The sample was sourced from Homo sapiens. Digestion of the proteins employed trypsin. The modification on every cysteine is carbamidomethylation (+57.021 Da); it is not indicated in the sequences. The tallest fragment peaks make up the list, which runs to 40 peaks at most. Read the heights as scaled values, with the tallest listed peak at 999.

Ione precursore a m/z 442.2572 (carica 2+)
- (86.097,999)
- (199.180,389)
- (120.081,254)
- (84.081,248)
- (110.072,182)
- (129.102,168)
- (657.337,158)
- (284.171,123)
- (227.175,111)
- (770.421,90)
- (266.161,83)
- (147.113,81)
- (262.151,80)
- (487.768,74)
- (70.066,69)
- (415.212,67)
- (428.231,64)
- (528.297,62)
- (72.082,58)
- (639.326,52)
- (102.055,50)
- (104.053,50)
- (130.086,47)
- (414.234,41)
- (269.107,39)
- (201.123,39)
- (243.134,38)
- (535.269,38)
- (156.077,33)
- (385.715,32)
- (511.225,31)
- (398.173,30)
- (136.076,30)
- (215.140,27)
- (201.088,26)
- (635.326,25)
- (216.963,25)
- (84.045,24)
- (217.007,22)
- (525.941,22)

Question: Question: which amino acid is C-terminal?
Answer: Lysine (K)

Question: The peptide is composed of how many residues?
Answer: It contains 7 residues.

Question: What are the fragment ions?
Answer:
- 84.045: Imm-E-18
- 84.081: Imm-K-17
- 86.097: Imm-L/I
- 102.055: Imm-E
- 104.053: Imm-M
- 110.072: Imm-H
- 129.102: y1-18
- 130.086: y1-17
- 147.113: y1
- 199.180: a2
- 215.140: LE-28 internal
- 227.175: b2
- 243.134: LE internal
- 266.161: y2-18
- 269.107: MH internal
- 284.171: y2
- 385.715: y6(2+)
- 415.212: y3
- 528.297: y4
- 639.326: y5-18
- 657.337: y5
- 770.421: y6

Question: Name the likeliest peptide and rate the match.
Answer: ILEIMHK [very strong]

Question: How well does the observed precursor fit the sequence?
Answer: The calculated m/z is 442.2571, so the error is +0.2 ppm.

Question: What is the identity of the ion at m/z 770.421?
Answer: The signal at m/z 770.421 corresponds to y6, namely the last 6 residues (LEIMHK), charge 1+.